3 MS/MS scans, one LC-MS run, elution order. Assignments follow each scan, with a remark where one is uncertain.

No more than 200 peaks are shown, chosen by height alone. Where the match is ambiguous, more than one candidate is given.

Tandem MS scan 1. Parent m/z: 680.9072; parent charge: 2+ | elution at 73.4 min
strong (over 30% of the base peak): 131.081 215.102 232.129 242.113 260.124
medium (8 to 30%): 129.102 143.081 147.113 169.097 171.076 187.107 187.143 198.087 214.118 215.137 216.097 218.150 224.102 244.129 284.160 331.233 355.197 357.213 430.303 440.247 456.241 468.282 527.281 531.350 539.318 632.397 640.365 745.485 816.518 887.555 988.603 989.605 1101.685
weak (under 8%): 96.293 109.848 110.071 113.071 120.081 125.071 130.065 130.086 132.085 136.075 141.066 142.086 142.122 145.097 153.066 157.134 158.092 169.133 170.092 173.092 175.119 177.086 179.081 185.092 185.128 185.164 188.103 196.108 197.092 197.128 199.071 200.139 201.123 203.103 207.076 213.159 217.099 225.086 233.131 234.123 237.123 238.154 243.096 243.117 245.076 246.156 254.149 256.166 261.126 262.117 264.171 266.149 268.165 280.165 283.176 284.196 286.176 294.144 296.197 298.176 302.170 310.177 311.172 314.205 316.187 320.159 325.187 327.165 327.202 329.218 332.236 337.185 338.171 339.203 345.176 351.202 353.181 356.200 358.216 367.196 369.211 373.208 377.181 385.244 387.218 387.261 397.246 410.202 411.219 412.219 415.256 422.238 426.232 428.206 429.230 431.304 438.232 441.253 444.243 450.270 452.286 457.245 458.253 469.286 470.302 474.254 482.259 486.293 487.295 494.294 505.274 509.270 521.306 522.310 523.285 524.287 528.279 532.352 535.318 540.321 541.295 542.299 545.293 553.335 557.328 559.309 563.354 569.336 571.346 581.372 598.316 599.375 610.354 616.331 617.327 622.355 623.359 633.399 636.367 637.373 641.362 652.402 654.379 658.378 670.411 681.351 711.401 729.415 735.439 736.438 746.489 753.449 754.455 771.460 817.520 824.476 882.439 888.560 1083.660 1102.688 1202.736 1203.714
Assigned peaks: y1 +K at 147.113 | y2 +A at 218.150 | y3 +L at 331.233 | y4 +V at 430.303 | y5 +T at 531.350 | y6 +T at 632.397 | y7 +I at 745.485 | y8 +A at 816.518 | y9 +A at 887.555 | y10 +T at 988.603 | y11 +L at 1101.685 | y12 +T at 1202.736 | b2 +[+57.0215]-TT at 260.124 | b3 +L at 373.208 | b4 +T at 474.254 | b5 +A at 545.293 | b6 +A at 616.331 | b7 +I at 729.415 | y1-H2O at 129.102 | y1-NH3 at 130.086 | y2-H2O at 200.139 | y2-NH3 at 201.123 | y3-NH3 at 314.205 | y10-NH3^2 at 486.293 | b2-H2O at 242.113 | b3-H2O at 355.197 | b4-H2O at 456.241 | b5-H2O at 527.281 | b6-H2O at 598.316 | b7-H2O at 711.401 | a1 at 131.081 | a2 at 232.129 | internal AA at 143.081 | internal TA-CO at 145.097 | internal AI-CO at 157.134 | internal TA at 173.092 | internal TT-H2O at 185.092 | internal AI at 185.128 | internal VL-CO at 185.164 | internal TL-CO at 187.143 | internal TL-H2O at 197.128 | internal TT at 203.103 | internal VL at 213.159 | internal TL at 215.137 | internal TAA at 244.129 | internal AAI at 256.166 | internal LTA-H2O at 268.165 | internal TTV-H2O at 284.160 | internal VLA at 284.196 | internal LTA at 286.176 | internal TLT-H2O at 298.176 | internal TTV at 302.170 | internal TLT at 316.187 | internal LTAA at 357.213 | internal TVLA at 385.244 | internal ITTV at 415.256 | a1 M+1 at 132.085 | a2 M+1 at 233.131 | b2-H2O M+1 at 243.117 | b2 M+1 at 261.126 | y3 M+1 at 332.236 | b3-H2O M+1 at 356.200 | internal LTAA M+1 at 358.216 | y4 M+1 at 431.304 | b4-H2O M+1 at 457.245 | b5-H2O M+1 at 528.279 | y5 M+1 at 532.352 | y6 M+1 at 633.399 | y7 M+1 at 746.489 | y8 M+1 at 817.520 | y9 M+1 at 888.560 | y10 M+1 at 989.605 | y11 M+1 at 1102.688
Rank 1: [+57.0215]-TTLTAAITTVLAK
Chance of being right: 0.70
Measured neutral mass: 1359.800 Da

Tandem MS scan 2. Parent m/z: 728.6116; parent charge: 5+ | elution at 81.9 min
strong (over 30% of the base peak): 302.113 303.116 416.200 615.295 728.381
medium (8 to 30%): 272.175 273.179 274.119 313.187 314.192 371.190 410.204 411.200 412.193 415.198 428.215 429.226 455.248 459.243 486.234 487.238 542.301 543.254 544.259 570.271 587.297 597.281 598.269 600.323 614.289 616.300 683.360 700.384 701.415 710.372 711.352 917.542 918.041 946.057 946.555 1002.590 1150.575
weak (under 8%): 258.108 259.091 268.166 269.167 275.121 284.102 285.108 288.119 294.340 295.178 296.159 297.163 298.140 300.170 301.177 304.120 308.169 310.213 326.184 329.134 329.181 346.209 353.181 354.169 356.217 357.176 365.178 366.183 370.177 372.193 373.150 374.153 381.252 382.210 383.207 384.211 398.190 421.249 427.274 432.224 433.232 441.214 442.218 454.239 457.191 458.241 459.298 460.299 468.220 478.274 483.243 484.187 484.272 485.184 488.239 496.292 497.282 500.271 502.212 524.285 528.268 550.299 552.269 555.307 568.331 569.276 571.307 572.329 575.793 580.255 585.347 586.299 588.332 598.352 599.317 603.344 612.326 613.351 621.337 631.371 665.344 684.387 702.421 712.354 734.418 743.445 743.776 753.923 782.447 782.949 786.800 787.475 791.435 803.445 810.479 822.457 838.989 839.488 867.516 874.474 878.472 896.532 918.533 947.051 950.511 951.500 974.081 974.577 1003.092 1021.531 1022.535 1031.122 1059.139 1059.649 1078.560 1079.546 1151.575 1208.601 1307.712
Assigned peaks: y14^2 at 782.447 | y15^2 +I at 838.989 | y17^2 +TL at 946.057 | y18^2 +I at 1002.590 | y19^2 +L at 1059.139 | b6 at 621.337 | b7 +I at 734.418 | b10 +SAE at 1021.531 | b11 +E at 1150.575 | b11^2 at 575.793 | b3-H2O at 296.159 | b8-H2O at 803.445 | b9-H2O at 874.474 | y14^2 M+1 at 782.949 | y15^2 M+1 at 839.488 | y17^2 M+1 at 946.555 | y17^2 M+2 at 947.051 | y18^2 M+1 at 1003.092 | b10 M+1 at 1022.535 | y19^2 M+1 at 1059.649 | b11 M+1 at 1151.575
Rank 1: AEILHGISAEELEQLITLIAKLEHNIIELQAKG with an M+2 precursor
Chance of being right: 0.90
Modifications: none
Theoretical neutral mass: 3636.0138 Da
Share of listed intensity explained: 11%
Measured neutral mass: 3638.022 Da (M+2 peak)

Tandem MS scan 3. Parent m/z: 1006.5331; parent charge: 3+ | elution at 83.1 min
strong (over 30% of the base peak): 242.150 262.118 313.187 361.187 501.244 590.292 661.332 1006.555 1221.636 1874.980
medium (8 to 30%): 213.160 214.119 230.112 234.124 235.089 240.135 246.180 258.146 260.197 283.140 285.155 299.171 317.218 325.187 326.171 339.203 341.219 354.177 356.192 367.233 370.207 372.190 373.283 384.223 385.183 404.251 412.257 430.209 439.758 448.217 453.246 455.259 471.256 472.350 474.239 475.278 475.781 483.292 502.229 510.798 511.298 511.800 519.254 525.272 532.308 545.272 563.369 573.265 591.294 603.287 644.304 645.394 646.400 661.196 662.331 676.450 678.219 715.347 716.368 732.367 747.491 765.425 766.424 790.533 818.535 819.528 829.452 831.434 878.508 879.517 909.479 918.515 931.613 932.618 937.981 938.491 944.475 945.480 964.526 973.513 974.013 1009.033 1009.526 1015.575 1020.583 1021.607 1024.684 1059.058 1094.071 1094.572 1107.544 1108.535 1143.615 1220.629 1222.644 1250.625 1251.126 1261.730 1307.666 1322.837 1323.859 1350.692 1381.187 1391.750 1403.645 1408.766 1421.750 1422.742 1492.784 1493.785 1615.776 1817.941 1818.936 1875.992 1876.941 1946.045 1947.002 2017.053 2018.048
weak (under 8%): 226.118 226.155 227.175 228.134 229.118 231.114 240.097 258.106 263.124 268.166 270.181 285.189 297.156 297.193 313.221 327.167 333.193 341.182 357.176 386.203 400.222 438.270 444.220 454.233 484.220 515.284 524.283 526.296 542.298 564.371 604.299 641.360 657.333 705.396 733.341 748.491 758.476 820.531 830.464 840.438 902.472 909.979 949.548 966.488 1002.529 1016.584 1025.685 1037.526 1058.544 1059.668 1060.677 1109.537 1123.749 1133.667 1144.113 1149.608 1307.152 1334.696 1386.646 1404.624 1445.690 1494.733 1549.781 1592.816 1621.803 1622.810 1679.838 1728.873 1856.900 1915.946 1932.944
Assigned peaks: y2 +LK at 260.197 | y3 +I at 373.283 | y4 +V at 472.350 | y8 at 964.526 | y11 +EEK at 1350.692 | y12 +A at 1421.750 | y13 +A at 1492.784 | y14 +E at 1621.803 | y16 +PV at 1817.941 | y16^2 at 909.479 | y17 +G at 1874.980 | y17^2 at 937.981 | y18 +A at 1946.045 | y18^2 at 973.513 | y19 +A at 2017.053 | y19^2 at 1009.033 | y20^2 +V at 1058.544 | y21^2 +A at 1094.071 | b2 +[+57.0215]-FG at 262.118 | b3 +V at 361.187 | b4 +S at 448.217 | b5 +A at 519.254 | b6 +A at 590.292 | b7 +A at 661.332 | b8 +A at 732.367 | b9 +V at 831.434 | b10 +A at 902.472 | b13 +VAA at 1143.615 | y5-H2O^2 at 285.189 | b4-H2O at 430.209 | b5-H2O at 501.244 | a2 at 234.124 | a3 at 333.193 | internal AAA at 214.119 | internal AGP at 226.118 | internal SAA at 230.112 | internal VSA-H2O at 240.135 | internal AAV at 242.150 | internal VSA at 258.146 | internal VAV at 270.181 | internal AAAA at 285.155 | internal AAGP at 297.156 | internal VAAG at 299.171 | internal AAAV at 313.187 | internal AGPV at 325.187 | internal PVE at 326.171 | internal AVAV at 341.219 | b2 M+1 at 263.124 | b6 M+1 at 591.294 | b7 M+1 at 662.331 | y16^2 M+1 at 909.979 | y18^2 M+1 at 974.013 | y19^2 M+1 at 1009.526 | y21^2 M+1 at 1094.572 | y12 M+1 at 1422.742 | y13 M+1 at 1493.785 | y14 M+1 at 1622.810 | y16 M+1 at 1818.936 | y17 M+1 at 1875.992 | y19 M+1 at 2018.048
Rank 1: [+57.0215]-FGVSAAAAVAVAAGPVEAAEEKTEFDVILK
Chance of being right: 0.75
Measured neutral mass: 3016.577 Da

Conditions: The sample originates from Escherichia coli. Digest: trypsin. Acquisition: HCD on Q Exactive.